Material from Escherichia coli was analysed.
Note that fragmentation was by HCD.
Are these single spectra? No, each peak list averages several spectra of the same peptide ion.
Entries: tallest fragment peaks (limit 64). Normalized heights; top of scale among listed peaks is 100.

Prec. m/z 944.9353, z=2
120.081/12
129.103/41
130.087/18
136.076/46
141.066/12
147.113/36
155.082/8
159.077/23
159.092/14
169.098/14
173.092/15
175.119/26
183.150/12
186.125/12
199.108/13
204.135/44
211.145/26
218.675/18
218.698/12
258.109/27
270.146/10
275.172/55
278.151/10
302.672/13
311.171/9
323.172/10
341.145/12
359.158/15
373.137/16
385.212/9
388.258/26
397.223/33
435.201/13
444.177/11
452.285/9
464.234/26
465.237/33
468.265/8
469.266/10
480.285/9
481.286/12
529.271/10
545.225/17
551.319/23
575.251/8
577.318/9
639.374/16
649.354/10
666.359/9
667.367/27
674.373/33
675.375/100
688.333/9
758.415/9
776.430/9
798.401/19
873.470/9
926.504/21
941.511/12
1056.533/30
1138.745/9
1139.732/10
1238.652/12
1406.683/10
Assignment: GEADAM[+15.9949]S[+42.0106]LDGGYLYIAGK [0.99]
PTMs: oxidation on M6 and acetylation on S7 | Molecular formula: C82H125N19O30S | Explained intensity: 35% | Backbone bonds with an ion: 10 of 17
Interpreted peaks: y_1-H2O+ (129.10) | y_1-NH3+ (130.09) | immonium Y (136.08) | y_1+ (147.11) | a_2+ (159.08) | y_2-H2O+ (186.13) | y_2+ (204.14) | b_3+ (258.11) | y_3+ (275.17) | b_4+ (373.14) | y_4+ (388.26) | b_5+ (444.18) | y_5+ (551.32) | y_9+ (941.51) | y_10+ (1056.53)